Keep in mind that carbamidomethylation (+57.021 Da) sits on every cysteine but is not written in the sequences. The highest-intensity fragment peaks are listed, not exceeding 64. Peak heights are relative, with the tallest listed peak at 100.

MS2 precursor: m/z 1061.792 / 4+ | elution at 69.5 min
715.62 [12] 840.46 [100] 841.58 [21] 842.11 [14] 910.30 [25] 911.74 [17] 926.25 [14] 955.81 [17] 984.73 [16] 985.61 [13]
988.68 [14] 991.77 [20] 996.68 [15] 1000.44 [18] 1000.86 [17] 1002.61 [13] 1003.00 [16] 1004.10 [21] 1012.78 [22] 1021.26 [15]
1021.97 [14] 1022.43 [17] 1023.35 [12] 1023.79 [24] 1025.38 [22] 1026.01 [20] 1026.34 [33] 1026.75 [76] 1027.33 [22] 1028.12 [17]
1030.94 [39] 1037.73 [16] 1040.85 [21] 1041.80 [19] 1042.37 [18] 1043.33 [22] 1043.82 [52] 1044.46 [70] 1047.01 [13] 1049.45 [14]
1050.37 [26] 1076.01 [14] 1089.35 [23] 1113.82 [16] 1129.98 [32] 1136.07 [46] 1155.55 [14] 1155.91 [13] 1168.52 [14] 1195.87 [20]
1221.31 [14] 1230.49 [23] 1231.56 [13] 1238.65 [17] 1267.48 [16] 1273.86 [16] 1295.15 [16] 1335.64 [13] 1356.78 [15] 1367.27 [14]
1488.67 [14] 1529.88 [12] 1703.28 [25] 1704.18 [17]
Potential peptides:
- LLSLQPTSADVVYKEVNDSELSSPSSDNLEDAPPSISLVK: 0.90
PTMs: none | Calculated mass: 4243.1271 Da | Bond coverage: 4 of 39 | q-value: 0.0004 | Order taken from the database: L1-S19, E20-S23, P24-N28, E30-K40
Peak labels:
y8 or b8: 840.46
y10 or b10: 1026.34
b19 2+: 1030.94
y11: 1155.55
b23 2+: 1238.65
b28 2+: 1488.67
y32 2+ or b32 2+: 1703.28

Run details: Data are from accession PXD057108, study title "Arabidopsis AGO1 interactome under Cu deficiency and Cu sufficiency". The sample material stems from Arabidopsis thaliana. Conditions of this sample: strain: Col-0; material: seedlings; time: 12 days growth; extract: Strep-Tactin affinity purification of TST-AGO1 complexes. The protease used was trypsin. Run on Orbitrap Fusion, fragmented with CID. Low-resolution MS/MS; allow 0.5 m/z on fragment masses.